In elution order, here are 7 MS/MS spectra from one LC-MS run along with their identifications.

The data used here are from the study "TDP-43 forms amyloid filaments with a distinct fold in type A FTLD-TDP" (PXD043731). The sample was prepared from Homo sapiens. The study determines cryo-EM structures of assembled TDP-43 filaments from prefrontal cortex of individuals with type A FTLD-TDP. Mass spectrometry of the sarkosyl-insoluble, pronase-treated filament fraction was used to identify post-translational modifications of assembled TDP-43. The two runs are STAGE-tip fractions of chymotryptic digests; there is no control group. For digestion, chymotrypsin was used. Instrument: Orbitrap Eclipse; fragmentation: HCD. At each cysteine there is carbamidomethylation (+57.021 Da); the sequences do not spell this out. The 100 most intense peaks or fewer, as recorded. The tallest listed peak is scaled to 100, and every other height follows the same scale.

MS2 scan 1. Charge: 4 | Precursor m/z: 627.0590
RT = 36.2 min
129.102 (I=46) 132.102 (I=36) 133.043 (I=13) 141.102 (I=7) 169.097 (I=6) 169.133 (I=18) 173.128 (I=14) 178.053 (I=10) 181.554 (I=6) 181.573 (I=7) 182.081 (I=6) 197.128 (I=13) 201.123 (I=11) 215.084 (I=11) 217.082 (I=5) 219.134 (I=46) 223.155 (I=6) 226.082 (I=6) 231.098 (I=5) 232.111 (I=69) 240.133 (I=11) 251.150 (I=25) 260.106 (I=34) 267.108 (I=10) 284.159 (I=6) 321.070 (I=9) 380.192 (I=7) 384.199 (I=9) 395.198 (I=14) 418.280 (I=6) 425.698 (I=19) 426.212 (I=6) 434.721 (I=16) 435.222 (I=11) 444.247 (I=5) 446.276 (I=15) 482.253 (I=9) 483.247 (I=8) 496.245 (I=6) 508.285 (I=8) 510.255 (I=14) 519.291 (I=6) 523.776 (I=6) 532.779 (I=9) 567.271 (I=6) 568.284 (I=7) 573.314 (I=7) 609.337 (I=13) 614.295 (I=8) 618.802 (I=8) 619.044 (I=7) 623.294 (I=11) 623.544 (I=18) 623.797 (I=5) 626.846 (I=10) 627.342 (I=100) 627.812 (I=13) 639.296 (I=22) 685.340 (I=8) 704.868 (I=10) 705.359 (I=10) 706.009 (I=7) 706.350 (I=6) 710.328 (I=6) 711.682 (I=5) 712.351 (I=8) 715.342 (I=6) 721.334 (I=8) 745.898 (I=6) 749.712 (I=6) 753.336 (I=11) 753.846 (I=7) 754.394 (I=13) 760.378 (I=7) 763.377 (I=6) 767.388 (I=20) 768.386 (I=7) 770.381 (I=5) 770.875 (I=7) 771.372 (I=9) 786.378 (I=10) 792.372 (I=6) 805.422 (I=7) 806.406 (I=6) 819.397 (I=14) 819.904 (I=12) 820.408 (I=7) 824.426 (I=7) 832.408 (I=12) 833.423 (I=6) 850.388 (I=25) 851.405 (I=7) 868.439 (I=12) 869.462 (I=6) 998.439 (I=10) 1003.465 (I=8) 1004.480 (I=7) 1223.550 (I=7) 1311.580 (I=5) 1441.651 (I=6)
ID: CVLHEKTPVSEKVTKCCTESL 0.99
Fragment assignments: 132.102 is y1+, 219.134 is y2+, 998.439 is y8+, 1441.651 is y12+, 721.334 is y12++, 770.875 is y13++, 819.397 is y14++, 711.682 is y18+++, 260.106 is b2+, 510.255 is b4+, 639.296 is b5+, 767.388 is b6+, 384.199 is b6++, 868.439 is b7+, 434.721 is b7++, 483.247 is b8++, 532.779 is b9++, 704.868 is b12++, 754.394 is b13++, 201.123 is y2-H2O+, 851.405 is b7-NH3+, 426.212 is b7-NH3++, 523.776 is b9-H2O++, 745.898 is b13-NH3++, 133.043 is a1+, 232.111 is a2+, 482.253 is a4+, 169.133 is internal PV-CO, 197.128 is internal PV, 217.082 is internal SE, 223.155 is internal LH-CO, 231.098 is internal TE, 251.150 is internal LH, 267.108 is internal HE, 284.159 is internal PVS, 321.070 is internal CC, 380.192 is internal LHE, 444.247 is internal VSEK, 508.285 is internal LHEK, 435.222 is b7++ isotope, 768.386 is b6+ isotope, 771.372 is y13++ isotope, 819.904 is y14++ isotope, 820.408 is y14++ 2nd isotope

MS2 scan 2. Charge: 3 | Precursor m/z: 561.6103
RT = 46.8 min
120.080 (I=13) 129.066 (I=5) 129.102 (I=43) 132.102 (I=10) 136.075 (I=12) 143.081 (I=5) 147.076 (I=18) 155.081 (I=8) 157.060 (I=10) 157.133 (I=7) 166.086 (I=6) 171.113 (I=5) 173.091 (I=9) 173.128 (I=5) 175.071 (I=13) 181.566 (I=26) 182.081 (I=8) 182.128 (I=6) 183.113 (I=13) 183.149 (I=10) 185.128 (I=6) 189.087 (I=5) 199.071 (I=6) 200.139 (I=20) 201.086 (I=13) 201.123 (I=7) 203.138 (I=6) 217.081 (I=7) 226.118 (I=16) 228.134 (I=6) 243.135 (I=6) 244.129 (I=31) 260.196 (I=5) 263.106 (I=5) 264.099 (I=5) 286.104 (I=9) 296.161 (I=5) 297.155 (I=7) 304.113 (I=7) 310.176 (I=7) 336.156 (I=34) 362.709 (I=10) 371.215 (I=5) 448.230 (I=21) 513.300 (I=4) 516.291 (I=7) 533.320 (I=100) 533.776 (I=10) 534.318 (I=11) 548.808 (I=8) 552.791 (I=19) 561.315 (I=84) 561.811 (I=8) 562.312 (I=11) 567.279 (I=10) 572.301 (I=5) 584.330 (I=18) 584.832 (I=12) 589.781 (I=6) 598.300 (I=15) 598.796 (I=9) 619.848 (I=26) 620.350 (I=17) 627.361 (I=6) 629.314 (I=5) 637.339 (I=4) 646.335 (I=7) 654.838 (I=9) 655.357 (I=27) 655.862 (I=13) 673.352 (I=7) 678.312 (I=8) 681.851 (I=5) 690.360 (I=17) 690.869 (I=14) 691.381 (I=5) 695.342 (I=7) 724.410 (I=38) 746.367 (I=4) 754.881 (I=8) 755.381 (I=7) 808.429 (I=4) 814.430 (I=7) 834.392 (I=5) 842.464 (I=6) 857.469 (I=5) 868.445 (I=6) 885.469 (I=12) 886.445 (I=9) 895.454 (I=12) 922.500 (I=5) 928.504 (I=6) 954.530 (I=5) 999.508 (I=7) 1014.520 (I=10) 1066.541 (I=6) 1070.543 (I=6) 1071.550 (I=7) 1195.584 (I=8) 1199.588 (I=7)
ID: SSEALEAARICANKY 0.99
Fragment assignments: 182.081 is y1+, 310.176 is y2+, 1066.541 is y9+, 533.776 is y9++, 1195.584 is y10+, 598.300 is y10++, 654.838 is y11++, 690.360 is y12++, 754.881 is y13++, 175.071 is b2+, 304.113 is b3+, 589.781 is y10-NH3++, 646.335 is y11-NH3++, 681.851 is y12-NH3++, 746.367 is y13-NH3++, 157.060 is b2-H2O+, 286.104 is b3-H2O+, 678.312 is b13-H2O++, 147.076 is a2+, 136.075 is imm(Y), 755.381 is y13++ isotope

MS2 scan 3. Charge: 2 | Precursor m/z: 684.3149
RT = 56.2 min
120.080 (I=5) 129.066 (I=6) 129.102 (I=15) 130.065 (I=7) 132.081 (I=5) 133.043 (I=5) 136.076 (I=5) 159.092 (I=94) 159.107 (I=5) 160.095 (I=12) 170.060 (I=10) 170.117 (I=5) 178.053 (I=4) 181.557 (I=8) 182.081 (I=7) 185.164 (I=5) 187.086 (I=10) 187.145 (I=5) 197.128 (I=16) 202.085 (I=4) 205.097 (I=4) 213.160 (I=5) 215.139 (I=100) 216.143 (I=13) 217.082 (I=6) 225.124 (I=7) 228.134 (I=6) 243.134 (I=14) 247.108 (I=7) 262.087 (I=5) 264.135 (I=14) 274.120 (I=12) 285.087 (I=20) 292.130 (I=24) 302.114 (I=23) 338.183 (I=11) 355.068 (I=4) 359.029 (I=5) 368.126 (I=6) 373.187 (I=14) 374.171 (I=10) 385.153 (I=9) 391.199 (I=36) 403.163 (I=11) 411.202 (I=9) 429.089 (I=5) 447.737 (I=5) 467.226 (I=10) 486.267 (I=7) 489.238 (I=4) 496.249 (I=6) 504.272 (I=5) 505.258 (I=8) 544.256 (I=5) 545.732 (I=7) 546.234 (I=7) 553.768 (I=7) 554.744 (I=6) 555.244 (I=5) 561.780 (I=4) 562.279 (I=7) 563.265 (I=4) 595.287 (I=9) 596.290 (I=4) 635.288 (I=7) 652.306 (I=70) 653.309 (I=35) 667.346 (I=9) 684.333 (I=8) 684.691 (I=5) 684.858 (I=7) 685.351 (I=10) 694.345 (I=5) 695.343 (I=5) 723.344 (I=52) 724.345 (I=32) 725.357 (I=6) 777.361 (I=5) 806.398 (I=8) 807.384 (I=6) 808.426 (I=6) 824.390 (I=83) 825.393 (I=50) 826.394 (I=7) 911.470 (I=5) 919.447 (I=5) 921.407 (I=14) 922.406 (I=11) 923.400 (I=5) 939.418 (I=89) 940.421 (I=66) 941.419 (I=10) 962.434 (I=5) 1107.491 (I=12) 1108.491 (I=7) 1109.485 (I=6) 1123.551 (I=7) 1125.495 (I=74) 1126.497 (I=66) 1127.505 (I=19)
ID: EIWDTAGQERY 0.99
Fragment assignments: 182.081 is y1+, 338.183 is y2+, 467.226 is y3+, 595.287 is y4+, 652.306 is y5+, 723.344 is y6+, 824.390 is y7+, 939.418 is y8+, 1125.495 is y9+, 243.134 is b2+, 921.407 is y8-H2O+, 1107.491 is y9-H2O+, 554.744 is y9-NH3++, 225.124 is b2-H2O+, 411.202 is b3-H2O+, 215.139 is a2+, 129.066 is internal AG, 217.082 is internal DT, 274.120 is internal WD-CO, 302.114 is internal WD, 385.153 is internal WDT-H2O, 403.163 is internal WDT, 136.076 is imm(Y), 159.092 is imm(W), 160.095 is imm(W) isotope, 216.143 is a2+ isotope, 555.244 is y9-NH3++ isotope, 596.290 is y4+ isotope, 653.309 is y5+ isotope, 724.345 is y6+ isotope, 825.393 is y7+ isotope, 826.394 is y7+ 2nd isotope, 922.406 is y8-H2O+ isotope, 940.421 is y8+ isotope, 941.419 is y8+ 2nd isotope, 1108.491 is y9-H2O+ isotope, 1109.485 is y9-H2O+ 2nd isotope, 1126.497 is y9+ isotope, 1127.505 is y9+ 2nd isotope

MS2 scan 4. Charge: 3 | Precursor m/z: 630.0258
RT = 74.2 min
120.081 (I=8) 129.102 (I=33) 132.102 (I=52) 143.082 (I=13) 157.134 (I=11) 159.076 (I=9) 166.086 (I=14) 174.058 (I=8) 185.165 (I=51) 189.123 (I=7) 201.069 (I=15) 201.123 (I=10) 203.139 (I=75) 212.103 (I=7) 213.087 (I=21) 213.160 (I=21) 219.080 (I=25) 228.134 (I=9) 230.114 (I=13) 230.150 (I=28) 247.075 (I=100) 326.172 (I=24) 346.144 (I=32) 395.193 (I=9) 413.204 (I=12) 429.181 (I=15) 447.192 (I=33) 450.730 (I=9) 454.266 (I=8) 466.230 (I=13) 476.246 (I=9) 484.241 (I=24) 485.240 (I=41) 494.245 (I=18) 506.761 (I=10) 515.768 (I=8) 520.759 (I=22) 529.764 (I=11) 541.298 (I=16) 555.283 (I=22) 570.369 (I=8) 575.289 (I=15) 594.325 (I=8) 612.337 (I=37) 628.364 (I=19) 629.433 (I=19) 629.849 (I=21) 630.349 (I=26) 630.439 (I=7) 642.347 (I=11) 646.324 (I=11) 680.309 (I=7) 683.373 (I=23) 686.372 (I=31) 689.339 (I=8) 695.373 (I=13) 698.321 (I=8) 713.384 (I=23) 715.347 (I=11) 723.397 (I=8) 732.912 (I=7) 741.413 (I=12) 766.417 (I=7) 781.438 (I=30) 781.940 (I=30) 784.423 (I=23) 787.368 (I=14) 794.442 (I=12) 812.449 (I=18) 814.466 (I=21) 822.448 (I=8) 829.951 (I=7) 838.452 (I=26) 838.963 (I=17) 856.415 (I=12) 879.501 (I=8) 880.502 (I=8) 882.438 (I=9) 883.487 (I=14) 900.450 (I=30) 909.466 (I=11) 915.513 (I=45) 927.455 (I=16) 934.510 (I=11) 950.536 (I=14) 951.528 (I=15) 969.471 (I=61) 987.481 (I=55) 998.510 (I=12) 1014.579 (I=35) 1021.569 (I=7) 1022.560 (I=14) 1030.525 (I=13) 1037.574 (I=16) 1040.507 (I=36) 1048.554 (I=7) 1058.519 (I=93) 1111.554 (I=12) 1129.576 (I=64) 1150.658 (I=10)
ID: VINPSGGLISKGHPLGATGL 0.90
Fragment assignments: 132.102 is y1+, 189.123 is y2+, 628.364 is y7+, 822.448 is y9+, 950.536 is y10+, 1037.574 is y11+, 1150.658 is y12+, 732.912 is y16++, 781.438 is y17++, 213.160 is b2+, 829.951 is y18-NH3++, 185.165 is a2+, 781.940 is y17++ isotope

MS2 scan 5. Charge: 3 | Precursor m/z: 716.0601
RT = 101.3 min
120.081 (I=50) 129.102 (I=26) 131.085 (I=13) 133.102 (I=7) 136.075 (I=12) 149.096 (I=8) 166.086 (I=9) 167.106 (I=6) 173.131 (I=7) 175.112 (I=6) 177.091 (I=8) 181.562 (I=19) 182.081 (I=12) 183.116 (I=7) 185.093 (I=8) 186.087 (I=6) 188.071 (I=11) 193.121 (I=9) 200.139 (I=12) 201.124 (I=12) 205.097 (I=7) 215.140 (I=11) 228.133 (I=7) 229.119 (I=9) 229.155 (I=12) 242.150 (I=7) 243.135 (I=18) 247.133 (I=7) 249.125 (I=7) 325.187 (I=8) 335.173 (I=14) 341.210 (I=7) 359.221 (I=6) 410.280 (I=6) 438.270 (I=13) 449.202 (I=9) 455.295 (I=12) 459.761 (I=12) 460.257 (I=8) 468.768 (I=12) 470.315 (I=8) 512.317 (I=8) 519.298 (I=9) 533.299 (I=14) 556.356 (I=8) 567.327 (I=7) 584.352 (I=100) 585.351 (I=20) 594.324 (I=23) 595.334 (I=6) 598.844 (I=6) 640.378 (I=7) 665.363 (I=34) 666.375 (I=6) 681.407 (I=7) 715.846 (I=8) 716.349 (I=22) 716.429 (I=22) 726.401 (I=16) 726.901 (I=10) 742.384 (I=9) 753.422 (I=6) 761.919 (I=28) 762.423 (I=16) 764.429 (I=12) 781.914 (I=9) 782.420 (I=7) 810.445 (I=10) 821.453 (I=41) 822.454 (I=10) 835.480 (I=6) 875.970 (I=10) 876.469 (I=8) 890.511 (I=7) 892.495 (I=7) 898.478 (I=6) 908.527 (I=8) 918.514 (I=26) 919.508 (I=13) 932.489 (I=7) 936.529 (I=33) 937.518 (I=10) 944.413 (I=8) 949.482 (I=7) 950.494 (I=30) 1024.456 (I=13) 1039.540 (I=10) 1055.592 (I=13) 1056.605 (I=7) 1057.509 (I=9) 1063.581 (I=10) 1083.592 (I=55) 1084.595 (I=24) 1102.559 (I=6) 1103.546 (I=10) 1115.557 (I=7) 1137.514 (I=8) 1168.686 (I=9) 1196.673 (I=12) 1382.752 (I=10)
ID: RVTLNPPGTFLEGVAKVGQY 0.99
Fragment assignments: 182.081 is y1+, 594.324 is y5+, 665.363 is y6+, 764.429 is y7+, 821.453 is y8+, 950.494 is y9+, 1063.581 is y10+, 781.914 is y15++, 470.315 is b4+, 584.352 is b5+, 681.407 is b6+, 341.210 is b6++, 835.480 is b8+, 936.529 is b9+, 468.768 is b9++, 1083.592 is b10+, 1196.673 is b11+, 598.844 is b11++, 1382.752 is b13+, 890.511 is b17++, 449.202 is y4-NH3+, 932.489 is y9-H2O+, 120.081 is b2-NH3++, 567.327 is b5-NH3+, 918.514 is b9-H2O+, 459.761 is b9-H2O++, 533.299 is b10-H2O++, 556.356 is a5+, 908.527 is a9+, 1168.686 is a11+, 186.087 is internal GQ, 200.139 is internal AK, 201.124 is internal VT, 215.140 is internal TL, 228.133 is internal LN, 243.135 is internal LE, 249.125 is internal TF, 325.187 is internal LNP, 136.075 is imm(Y), 585.351 is b5+ isotope, 782.420 is y15++ isotope, 822.454 is y8+ isotope, 1084.595 is b10+ isotope

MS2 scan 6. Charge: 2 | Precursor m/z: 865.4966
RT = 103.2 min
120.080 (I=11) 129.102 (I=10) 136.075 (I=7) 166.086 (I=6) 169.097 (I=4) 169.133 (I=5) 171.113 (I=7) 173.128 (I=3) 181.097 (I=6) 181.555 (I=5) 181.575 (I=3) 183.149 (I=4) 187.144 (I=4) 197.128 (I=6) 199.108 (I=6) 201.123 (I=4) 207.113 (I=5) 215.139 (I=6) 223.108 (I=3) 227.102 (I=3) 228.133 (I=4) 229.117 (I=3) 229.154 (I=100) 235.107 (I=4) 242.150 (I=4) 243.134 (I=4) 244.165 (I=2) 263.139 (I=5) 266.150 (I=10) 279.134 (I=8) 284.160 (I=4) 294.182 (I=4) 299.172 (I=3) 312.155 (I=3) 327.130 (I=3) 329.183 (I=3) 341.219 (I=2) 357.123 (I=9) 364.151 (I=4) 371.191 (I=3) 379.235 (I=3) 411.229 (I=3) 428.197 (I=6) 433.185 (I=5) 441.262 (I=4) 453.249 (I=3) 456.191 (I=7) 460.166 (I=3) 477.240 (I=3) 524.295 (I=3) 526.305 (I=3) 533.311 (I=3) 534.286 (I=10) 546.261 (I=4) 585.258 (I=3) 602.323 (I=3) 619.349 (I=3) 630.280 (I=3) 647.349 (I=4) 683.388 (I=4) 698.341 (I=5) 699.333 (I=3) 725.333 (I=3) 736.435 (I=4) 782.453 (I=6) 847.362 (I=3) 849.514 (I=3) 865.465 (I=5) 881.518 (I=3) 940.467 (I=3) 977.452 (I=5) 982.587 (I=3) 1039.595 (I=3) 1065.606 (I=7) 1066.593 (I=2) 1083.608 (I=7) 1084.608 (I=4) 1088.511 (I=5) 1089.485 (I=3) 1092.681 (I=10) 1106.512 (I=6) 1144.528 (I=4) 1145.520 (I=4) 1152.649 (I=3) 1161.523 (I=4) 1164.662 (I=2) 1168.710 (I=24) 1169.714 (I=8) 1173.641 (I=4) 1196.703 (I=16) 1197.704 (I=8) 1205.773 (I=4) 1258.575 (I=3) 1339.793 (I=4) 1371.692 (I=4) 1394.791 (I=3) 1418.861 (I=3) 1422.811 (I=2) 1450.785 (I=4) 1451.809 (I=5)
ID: RLQVGEVVTTIPTIGF 0.99
Fragment assignments: 166.086 is y1+, 223.108 is y2+, 534.286 is y5+, 683.388 is b6+, 782.453 is b7+, 881.518 is b8+, 441.262 is b8++, 982.587 is b9+, 1083.608 is b10+, 1196.703 is b11+, 1394.791 is b13+, 1065.606 is b10-H2O+, 1066.593 is b10-NH3+, 533.311 is b10-H2O++, 1168.710 is a11+, 120.080 is imm(F), 1084.608 is b10+ isotope, 1169.714 is a11+ isotope, 1197.704 is b11+ isotope

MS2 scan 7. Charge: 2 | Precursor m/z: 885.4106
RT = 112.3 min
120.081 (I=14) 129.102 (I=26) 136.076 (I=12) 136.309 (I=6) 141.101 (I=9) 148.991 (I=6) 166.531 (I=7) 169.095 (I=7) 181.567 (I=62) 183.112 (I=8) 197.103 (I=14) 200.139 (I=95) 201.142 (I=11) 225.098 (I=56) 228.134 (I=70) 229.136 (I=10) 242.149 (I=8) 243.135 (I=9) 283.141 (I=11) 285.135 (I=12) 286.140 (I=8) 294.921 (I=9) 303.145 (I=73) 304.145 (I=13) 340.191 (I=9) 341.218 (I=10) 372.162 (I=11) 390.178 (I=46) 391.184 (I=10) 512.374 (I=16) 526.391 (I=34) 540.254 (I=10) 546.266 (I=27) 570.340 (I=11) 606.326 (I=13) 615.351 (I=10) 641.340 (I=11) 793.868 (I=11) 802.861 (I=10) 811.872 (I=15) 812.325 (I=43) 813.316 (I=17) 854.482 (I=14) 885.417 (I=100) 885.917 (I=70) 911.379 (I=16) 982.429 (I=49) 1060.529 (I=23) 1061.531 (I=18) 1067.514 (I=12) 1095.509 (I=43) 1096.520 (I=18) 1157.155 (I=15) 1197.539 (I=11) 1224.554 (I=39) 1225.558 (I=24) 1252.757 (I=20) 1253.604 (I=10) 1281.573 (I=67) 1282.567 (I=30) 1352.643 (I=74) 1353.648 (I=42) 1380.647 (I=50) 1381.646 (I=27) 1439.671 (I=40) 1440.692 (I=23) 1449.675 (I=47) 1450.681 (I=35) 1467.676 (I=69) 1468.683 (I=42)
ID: YFDRDDVALEGVSHF 0.99
Fragment assignments: 303.145 is y2+, 390.178 is y3+, 546.266 is y5+, 812.325 is b6+, 982.429 is b8+, 1095.509 is b9+, 1224.554 is b10+, 1281.573 is b11+, 1380.647 is b12+, 1467.676 is b13+, 285.135 is y2-H2O+, 372.162 is y3-H2O+, 1449.675 is b13-H2O+, 793.868 is b14-H2O++, 283.141 is a2+, 1067.514 is a9+, 1352.643 is a12+, 885.417 is prec++, 197.103 is internal SH-CO, 225.098 is internal SH, 243.135 is internal LE, 286.140 is internal DVA, 120.081 is imm(F), 136.076 is imm(Y), 304.145 is y2+ isotope, 391.184 is y3+ isotope, 885.917 is prec++ isotope, 1096.520 is b9+ isotope, 1225.558 is b10+ isotope, 1282.567 is b11+ isotope, 1353.648 is a12+ isotope, 1381.646 is b12+ isotope, 1450.681 is b13-H2O+ isotope, 1468.683 is b13+ isotope